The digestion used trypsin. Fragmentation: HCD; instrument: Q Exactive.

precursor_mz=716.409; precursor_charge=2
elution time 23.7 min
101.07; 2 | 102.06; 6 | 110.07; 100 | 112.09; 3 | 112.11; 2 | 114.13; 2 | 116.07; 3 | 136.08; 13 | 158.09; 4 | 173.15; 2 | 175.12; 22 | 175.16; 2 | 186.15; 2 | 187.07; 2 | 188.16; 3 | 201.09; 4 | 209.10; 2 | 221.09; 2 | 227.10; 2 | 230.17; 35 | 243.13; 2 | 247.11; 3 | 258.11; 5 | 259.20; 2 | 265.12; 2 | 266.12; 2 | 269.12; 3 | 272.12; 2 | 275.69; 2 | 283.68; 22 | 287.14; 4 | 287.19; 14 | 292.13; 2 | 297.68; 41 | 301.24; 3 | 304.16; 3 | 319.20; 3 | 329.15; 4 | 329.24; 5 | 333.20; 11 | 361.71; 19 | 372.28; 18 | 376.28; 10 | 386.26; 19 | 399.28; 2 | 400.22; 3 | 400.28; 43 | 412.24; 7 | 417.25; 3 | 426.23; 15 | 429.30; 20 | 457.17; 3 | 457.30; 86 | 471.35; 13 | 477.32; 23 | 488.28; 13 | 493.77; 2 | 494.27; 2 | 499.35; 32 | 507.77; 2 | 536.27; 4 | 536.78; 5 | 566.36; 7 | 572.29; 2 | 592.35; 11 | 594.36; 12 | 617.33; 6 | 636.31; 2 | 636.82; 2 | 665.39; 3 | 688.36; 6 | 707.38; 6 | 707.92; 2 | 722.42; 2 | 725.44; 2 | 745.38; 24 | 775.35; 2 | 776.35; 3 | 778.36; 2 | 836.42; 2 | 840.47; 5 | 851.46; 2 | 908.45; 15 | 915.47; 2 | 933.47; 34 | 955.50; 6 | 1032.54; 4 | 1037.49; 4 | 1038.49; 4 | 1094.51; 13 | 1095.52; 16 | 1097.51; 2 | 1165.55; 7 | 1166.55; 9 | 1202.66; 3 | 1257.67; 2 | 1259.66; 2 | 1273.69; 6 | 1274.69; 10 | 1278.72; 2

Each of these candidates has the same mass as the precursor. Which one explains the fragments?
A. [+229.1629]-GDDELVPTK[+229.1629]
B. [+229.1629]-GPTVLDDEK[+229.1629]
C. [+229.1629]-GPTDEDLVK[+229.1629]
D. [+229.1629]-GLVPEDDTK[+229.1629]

D, i.e. [+229.1629]-GLVPEDDTK[+229.1629].

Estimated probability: 0.99
Peak assignments: 400.28 [b2], 230.17 [tag ion], 933.47 [y6], 499.35 [b3], 477.32 [y2], 372.28 [a2], 287.19 [b1], 471.35 [a3], 592.35 [y3], 376.28 [y1], 102.06 [imm E], 955.50 [b7], 707.38 [y4], 840.47 [b6], 1032.54 [y7], 259.20 [a1], 836.42 [y5], 915.47 [y6-H2O], 725.44 [b5], 507.77 [y7-H2O++]